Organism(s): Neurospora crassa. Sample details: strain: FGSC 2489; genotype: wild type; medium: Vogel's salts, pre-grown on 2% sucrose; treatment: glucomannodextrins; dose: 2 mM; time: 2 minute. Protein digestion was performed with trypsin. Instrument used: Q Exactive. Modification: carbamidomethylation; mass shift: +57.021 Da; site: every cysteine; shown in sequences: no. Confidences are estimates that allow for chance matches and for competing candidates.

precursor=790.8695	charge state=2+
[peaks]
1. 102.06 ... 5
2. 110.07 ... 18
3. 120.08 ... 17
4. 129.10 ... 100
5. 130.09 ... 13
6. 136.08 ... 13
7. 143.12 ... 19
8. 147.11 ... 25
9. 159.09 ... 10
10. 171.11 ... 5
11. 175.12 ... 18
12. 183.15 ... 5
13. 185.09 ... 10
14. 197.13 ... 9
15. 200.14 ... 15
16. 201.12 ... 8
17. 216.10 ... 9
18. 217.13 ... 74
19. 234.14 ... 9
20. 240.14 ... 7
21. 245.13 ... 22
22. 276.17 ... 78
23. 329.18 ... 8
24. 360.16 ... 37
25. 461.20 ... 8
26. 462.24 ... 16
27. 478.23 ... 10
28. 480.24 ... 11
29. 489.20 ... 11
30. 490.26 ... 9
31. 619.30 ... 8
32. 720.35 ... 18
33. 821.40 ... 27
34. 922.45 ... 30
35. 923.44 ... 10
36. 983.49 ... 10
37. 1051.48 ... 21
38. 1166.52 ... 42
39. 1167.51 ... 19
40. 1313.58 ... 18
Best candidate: GIPFDETTTEVDTR 90%
Calculated mass: 1579.7366 Da
Precursor error: -7.7 ppm
From protein: Nucleolar protein 2 (NCU02511, Q7SHV1)
Protein positions: 54-67
Fragment assignments:
y2 276.17
y10 1166.52
int. PFD 360.16
y8 922.45
y7 821.40
y9 1051.48
a2 143.12
y1 175.12
y11 1313.58
y6 720.35
F immonium 120.08
int. PFDE 489.20
y4 490.26
y5 619.30
b2 171.11
E immonium 102.06